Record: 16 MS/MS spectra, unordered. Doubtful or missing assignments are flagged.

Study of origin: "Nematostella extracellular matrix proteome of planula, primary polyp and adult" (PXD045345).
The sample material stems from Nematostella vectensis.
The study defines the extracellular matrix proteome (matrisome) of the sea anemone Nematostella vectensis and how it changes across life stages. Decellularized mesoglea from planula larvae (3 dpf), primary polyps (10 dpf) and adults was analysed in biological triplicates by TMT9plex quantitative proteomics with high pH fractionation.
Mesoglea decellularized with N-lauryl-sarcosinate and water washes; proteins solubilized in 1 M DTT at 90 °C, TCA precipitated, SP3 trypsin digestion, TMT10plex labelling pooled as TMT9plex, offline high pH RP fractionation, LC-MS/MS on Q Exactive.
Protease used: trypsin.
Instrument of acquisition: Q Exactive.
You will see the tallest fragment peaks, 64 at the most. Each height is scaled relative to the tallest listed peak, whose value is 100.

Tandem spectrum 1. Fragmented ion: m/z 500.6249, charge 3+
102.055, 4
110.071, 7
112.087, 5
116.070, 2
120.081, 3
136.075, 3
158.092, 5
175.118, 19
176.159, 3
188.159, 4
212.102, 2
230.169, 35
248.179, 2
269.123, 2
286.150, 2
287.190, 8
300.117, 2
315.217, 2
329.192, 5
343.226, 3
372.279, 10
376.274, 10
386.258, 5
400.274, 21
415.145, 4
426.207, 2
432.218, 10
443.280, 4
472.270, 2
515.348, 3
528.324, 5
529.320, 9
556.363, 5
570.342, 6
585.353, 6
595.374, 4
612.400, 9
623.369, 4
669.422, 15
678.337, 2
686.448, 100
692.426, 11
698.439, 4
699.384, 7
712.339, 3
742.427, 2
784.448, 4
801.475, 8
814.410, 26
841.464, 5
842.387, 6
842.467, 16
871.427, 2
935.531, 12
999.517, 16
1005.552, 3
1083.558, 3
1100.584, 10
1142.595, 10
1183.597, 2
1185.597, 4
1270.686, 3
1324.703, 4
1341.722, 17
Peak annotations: no ion series assigned
Top candidate: none found

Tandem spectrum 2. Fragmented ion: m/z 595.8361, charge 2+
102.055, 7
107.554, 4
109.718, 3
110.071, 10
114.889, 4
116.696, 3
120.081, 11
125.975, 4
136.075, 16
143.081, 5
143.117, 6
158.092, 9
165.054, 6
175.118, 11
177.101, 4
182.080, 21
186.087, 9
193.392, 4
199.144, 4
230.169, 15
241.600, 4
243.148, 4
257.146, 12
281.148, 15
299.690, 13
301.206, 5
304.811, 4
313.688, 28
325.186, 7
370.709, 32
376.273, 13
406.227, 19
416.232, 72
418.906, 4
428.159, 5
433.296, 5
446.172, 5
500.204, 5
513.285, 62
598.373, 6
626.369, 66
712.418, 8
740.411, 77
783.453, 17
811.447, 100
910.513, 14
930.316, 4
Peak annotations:
- 182.08: y1
- 281.15: y2
- 301.21: b1
- 416.23: b2
- 513.29: b3
- 626.37: b4
- 740.41: b5
- 811.45: b6
- 910.51: b7
- 598.37: a4
- 712.42: a5
- 783.45: a6
- 158.09: NA-CO internal
- 186.09: NA internal
- 199.14: VV internal
- 325.19: PLN internal
- 136.08: imm. Y
- 230.17: tag ion
Top candidate: (+229.16)-ADPLNAVVY - very high, 98%
Modifications: a TMT 6/10/11-plex tag on the N-terminus
Formula: C52[13C]4H88N11[15N]O16
Share of listed intensity explained: 69%
Cleavages seen: 8 of 8
Species: Nematostella vectensis
Residues the ladder does not order: none

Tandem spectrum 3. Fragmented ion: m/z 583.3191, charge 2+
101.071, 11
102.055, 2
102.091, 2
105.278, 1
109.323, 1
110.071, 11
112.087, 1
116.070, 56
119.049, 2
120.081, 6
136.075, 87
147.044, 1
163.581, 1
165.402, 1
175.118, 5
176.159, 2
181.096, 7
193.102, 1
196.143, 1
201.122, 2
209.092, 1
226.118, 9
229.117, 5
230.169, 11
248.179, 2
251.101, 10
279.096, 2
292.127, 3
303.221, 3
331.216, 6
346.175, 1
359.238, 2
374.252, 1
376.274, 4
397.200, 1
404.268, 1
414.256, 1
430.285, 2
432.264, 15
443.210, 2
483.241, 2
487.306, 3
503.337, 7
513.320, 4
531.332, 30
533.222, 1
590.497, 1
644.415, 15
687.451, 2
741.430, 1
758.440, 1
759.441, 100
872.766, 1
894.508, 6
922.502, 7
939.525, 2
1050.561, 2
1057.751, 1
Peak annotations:
- 116.07: y1
- 331.22: b1
- 432.26: b2
- 531.33: b3
- 644.42: b4
- 759.44: b5
- 922.50: b6
- 1050.56: b7
- 226.12: y2-H2O
- 414.26: b2-H2O
- 513.32: b3-H2O
- 741.43: b5-H2O
- 303.22: a1
- 404.27: a2
- 503.34: a3
- 894.51: a6
- 201.12: TV internal
- 229.12: LD internal
- 251.10: DY-CO internal
- 279.10: DY internal
- 292.13: YQ internal
- 101.07: imm. Q
- 136.08: imm. Y
- 230.17: tag ion
Top candidate: (+229.16)-TTVLDYQP - high, 90%
Modifications: a TMT 6/10/11-plex tag on the N-terminus
Formula: C50[13C]4H85N10[15N]O17
Share of listed intensity explained: 84%
Cleavages seen: 7 of 7
Residues the ladder does not order: none

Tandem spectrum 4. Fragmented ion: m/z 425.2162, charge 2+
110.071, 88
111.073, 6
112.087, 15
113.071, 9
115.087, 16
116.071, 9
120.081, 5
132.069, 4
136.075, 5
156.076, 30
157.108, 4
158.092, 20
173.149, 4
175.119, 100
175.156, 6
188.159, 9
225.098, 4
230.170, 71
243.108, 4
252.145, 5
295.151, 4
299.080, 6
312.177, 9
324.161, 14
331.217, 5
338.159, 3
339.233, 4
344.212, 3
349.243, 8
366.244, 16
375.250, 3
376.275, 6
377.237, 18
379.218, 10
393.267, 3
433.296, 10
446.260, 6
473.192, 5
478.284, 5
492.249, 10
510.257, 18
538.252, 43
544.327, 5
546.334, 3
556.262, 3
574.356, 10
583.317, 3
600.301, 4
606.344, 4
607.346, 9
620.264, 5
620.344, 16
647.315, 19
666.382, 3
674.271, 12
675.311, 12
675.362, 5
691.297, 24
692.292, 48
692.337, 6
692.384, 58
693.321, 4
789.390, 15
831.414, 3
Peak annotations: no ion series assigned
Top candidate: no peptide assigned

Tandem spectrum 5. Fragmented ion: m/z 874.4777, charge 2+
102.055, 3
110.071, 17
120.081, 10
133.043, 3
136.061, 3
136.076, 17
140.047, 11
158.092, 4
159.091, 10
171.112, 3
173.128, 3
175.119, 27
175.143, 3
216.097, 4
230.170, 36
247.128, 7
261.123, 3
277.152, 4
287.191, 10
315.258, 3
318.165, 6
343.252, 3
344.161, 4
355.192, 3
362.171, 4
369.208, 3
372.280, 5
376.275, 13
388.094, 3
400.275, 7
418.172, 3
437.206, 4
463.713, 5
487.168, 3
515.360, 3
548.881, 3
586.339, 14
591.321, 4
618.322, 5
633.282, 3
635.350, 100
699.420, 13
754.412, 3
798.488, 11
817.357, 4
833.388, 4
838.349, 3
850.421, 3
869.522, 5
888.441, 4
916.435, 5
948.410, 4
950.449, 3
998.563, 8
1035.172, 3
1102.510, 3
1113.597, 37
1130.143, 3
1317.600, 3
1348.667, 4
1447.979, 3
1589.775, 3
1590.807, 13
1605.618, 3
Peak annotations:
- 175.12: y1
- 635.35: y5
- 950.45: y8
- 1348.67: y12
- 287.19: b1
- 400.28: b2
- 586.34: b4
- 699.42: b5
- 798.49: b6
- 869.52: b7
- 998.56: b8
- 1113.60: b9
- 158.09: y1-NH3
- 618.32: y5-NH3
- 372.28: a2
- 171.11: IG internal
- 261.12: PY internal
- 344.16: PYT-H2O internal
- 362.17: PYT internal
- 102.06: imm. E
- 136.08: imm. Y
- 230.17: tag ion
Top candidate: (+229.16)-GIGELVAEDPYTVR - high, 95%
Modifications: a TMT 6/10/11-plex tag on the N-terminus
Formula: C75[13C]4H127N18[15N]O25
Share of listed intensity explained: 62%
Cleavages seen: 9 of 13
Species: Nematostella vectensis
Residues the ladder does not order: G3-E4, P10-V13

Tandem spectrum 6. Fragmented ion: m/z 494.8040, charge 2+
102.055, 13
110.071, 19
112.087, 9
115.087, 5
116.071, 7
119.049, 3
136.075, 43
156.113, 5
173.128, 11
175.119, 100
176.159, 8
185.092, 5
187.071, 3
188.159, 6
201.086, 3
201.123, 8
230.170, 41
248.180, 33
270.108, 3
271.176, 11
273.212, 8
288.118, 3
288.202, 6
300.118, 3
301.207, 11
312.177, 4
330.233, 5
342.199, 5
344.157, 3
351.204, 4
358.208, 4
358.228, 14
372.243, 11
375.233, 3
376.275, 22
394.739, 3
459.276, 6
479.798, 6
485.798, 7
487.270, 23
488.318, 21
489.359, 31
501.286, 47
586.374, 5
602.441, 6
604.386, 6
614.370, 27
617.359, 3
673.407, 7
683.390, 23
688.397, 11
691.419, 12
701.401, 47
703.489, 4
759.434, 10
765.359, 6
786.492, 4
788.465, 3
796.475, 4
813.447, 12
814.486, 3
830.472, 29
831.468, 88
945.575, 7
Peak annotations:
- 175.12: y1
- 288.20: y2
- 375.23: y3
- 488.32: y4
- 617.36: y5
- 688.40: y6
- 301.21: b1
- 372.24: b2
- 501.29: b3
- 614.37: b4
- 701.40: b5
- 814.49: b6
- 271.18: y2-NH3
- 358.21: y3-NH3
- 683.39: b5-H2O
- 796.48: b6-H2O
- 273.21: a1
- 586.37: a4
- 673.41: a5
- 786.49: a6
- 485.80: parent-H2O 2+
- 102.06: imm. E
- 112.09: imm. R-NH3
- 230.17: tag ion
Top candidate: (+229.16)-AAELSIR - very low, 35%; alternatively (+229.16)-AAESLIR - very low, 5%
These differ by one swap of neighbours.

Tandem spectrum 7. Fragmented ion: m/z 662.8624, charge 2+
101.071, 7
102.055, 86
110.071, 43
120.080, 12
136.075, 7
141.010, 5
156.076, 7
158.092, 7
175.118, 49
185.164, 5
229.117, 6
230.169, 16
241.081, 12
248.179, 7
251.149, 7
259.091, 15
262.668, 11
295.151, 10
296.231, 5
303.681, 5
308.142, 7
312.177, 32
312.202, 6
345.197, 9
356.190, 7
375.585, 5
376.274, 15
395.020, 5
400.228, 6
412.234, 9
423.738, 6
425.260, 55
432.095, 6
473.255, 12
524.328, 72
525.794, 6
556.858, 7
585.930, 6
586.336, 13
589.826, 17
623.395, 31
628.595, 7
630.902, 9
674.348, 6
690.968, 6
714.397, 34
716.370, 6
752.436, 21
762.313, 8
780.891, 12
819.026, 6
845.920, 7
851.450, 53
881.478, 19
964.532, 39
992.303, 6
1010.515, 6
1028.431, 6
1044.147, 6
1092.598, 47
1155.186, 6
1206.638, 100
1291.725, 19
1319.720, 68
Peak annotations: no ion series assigned
Top candidate: unknown

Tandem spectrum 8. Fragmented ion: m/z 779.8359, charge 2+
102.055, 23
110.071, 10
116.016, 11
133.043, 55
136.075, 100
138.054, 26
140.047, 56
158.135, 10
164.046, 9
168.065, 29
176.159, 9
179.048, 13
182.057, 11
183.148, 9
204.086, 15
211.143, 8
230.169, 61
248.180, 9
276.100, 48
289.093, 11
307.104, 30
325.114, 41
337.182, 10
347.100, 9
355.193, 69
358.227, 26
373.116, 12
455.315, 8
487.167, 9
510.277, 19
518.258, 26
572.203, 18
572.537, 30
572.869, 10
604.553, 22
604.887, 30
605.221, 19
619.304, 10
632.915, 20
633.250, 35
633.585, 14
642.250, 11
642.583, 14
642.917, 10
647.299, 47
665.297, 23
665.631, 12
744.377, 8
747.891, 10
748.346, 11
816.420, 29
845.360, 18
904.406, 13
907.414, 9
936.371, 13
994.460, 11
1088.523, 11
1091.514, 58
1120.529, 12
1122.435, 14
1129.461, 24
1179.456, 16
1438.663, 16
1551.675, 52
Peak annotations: no ion series assigned
Top candidate: unknown

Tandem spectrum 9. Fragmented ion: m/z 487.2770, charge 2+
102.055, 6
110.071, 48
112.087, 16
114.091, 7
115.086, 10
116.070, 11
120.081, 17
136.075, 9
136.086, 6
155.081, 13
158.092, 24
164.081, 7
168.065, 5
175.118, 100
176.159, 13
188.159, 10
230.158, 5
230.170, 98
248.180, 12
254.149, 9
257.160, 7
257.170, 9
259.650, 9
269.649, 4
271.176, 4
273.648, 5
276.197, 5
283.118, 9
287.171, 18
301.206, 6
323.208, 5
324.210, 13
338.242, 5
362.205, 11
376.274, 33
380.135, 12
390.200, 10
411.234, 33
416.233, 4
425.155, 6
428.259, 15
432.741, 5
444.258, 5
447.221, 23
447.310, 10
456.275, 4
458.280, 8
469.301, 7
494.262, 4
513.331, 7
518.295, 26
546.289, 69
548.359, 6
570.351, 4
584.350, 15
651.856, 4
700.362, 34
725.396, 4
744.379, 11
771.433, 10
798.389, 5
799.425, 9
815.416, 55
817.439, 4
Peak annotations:
- 175.12: y1
- 428.26: y4
- 584.35: y6
- 390.20: b1
- 447.22: b2
- 546.29: b3
- 700.36: b5
- 799.43: b6
- 158.09: y1-NH3
- 257.16: y2-NH3
- 411.23: y4-NH3
- 362.21: a1
- 518.30: a3
- 771.43: a6
- 254.15: GVP internal
- 112.09: imm. R-NH3
- 230.17: tag ion
Top candidate: (+229.16)-C(+57.02)GVPGVR - very low, 30%

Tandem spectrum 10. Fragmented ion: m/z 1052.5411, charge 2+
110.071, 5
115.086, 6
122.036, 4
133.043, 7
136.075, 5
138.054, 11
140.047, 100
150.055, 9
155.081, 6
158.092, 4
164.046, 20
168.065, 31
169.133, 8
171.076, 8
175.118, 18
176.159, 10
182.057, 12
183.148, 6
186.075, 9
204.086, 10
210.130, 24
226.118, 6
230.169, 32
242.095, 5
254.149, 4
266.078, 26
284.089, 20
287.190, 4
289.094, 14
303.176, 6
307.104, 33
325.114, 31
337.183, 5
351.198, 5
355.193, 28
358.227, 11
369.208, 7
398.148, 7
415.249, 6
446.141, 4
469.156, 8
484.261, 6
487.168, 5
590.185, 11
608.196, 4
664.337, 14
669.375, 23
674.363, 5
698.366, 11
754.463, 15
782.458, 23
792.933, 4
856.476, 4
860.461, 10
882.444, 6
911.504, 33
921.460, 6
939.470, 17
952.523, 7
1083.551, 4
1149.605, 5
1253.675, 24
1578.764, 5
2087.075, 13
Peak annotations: no ion series assigned
Top candidate: no confident match

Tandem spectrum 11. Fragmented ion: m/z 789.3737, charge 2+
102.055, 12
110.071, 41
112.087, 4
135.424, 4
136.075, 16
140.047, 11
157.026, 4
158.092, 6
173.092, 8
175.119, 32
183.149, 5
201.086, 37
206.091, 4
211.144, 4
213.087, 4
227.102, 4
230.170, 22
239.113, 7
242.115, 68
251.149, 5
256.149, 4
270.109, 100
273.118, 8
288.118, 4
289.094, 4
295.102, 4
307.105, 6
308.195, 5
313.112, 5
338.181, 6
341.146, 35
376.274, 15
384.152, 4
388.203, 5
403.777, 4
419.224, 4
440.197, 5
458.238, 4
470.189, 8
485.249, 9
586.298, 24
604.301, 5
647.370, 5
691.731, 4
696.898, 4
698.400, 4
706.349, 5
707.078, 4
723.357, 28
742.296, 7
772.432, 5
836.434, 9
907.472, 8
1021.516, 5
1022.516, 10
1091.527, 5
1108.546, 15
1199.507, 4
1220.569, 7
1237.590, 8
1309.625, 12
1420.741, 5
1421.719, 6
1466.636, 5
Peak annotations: no ion series assigned
Top candidate: unknown

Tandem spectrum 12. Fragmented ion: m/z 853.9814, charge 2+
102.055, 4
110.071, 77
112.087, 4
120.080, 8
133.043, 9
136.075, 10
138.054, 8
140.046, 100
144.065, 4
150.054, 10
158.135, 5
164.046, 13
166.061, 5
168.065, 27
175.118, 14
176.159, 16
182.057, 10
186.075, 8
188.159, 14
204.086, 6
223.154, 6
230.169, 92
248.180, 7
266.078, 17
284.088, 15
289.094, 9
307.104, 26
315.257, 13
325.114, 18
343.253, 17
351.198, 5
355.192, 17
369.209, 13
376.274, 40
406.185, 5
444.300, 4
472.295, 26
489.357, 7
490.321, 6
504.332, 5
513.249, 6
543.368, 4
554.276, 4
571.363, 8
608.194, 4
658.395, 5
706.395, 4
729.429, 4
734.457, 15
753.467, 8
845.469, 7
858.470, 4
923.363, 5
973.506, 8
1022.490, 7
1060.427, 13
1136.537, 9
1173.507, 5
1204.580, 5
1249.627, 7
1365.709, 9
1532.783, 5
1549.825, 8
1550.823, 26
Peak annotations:
- 376.27: y1
- 489.36: y2
- 734.46: y5
- 343.25: b1
- 472.30: b2
- 571.36: b3
- 658.40: b4
- 729.43: b5
- 858.47: b6
- 973.51: b7
- 315.26: a1
- 444.30: a2
- 543.37: a3
- 845.47: parent-NH3 2+
- 102.06: imm. E
- 230.17: tag ion
Top candidate: (+229.16)-IEVSAEDGSTIK(+229.16) - very high, 98%
Modifications: a TMT 6/10/11-plex tag on the N-terminus and a TMT 6/10/11-plex tag on K12
Formula: C68[13C]8H129N15[15N]2O26
Share of listed intensity explained: 29%
Cleavages seen: 9 of 11
Species: Nematostella vectensis
Residues the ladder does not order: G8-T10

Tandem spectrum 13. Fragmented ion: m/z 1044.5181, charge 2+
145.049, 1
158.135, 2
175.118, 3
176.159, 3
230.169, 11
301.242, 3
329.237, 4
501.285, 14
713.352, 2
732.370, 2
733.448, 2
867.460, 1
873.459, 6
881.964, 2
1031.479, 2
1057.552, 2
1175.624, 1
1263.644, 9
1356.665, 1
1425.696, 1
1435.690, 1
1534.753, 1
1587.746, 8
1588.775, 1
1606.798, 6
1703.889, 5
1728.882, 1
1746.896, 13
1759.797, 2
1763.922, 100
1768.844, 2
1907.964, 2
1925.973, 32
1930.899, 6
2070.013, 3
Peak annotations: no ion series assigned
Top candidate: unidentified

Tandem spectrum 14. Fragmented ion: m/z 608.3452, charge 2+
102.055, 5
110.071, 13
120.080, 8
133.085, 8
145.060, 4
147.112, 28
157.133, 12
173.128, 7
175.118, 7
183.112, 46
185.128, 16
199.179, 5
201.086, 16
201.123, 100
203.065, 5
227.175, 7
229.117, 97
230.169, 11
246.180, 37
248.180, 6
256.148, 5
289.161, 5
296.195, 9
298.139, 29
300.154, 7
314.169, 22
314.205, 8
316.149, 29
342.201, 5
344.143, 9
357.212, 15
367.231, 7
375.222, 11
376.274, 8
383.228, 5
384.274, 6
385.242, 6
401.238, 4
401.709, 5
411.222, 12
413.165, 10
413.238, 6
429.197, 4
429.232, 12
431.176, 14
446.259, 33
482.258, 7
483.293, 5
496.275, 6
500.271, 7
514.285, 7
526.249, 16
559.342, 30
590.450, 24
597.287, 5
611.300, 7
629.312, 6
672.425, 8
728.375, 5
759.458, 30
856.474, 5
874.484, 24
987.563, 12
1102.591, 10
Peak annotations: no ion series assigned
Top candidate: no peptide assigned

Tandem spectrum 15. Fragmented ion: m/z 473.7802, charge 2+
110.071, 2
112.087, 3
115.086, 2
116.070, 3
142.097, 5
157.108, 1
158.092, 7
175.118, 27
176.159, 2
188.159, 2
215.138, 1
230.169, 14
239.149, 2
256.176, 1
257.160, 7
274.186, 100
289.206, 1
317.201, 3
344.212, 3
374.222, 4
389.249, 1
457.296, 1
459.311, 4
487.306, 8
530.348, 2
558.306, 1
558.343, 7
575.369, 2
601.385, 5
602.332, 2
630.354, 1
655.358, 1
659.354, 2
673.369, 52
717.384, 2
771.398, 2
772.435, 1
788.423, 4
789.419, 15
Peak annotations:
- 175.12: y1
- 274.19: y2
- 630.35: y6
- 317.20: b1
- 374.22: b2
- 487.31: b3
- 558.34: b4
- 673.37: b5
- 772.44: b6
- 157.11: y1-H2O
- 158.09: y1-NH3
- 256.18: y2-H2O
- 257.16: y2-NH3
- 655.36: b5-H2O
- 289.21: a1
- 459.31: a3
- 530.35: a4
- 112.09: imm. R-NH3
- 230.17: tag ion
Top candidate: (+229.16)-SGLADVR - high, 90%
Modifications: a TMT 6/10/11-plex tag on the N-terminus
Formula: C37[13C]4H72N11[15N]O13
Share of listed intensity explained: 81%
Cleavages seen: 6 of 6
Species: Nematostella vectensis
Residues the ladder does not order: none

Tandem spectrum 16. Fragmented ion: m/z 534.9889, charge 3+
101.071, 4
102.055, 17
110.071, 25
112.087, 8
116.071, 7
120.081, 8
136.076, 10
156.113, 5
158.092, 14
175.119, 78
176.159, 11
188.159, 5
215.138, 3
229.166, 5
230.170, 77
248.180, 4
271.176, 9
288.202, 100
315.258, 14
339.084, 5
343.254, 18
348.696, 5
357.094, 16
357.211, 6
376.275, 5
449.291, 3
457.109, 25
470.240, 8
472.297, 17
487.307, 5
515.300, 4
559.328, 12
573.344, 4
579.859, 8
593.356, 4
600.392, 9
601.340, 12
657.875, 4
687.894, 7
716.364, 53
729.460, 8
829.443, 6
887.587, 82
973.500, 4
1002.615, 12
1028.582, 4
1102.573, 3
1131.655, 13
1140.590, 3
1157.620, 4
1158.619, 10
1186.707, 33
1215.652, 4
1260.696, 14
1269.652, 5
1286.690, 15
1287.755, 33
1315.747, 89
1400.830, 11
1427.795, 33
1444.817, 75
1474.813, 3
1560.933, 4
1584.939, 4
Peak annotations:
- 175.12: y1
- 288.20: y2
- 887.59: y5
- 1002.62: y6
- 1131.66: y7
- 1260.70: y8
- 343.25: b1
- 472.30: b2
- 601.34: b3
- 716.36: b4
- 829.44: b5
- 1186.71: b6
- 1315.75: b7
- 158.09: y1-NH3
- 271.18: y2-NH3
- 315.26: a1
- 573.34: a3
- 1287.76: a7
- 487.31: K(+229.16)E internal
- 600.39: LK(+229.16)E internal
- 102.06: imm. E
- 112.09: imm. R-NH3
- 230.17: tag ion
Top candidate: (+229.16)-IEEDLK(+229.16)ELR - very high, 99%
Modifications: a TMT 6/10/11-plex tag on the N-terminus and a TMT 6/10/11-plex tag on K6
Formula: C65[13C]8H125N15[15N]2O22
Share of listed intensity explained: 65%
Cleavages seen: 8 of 8
Species: Nematostella vectensis
Residues the ladder does not order: none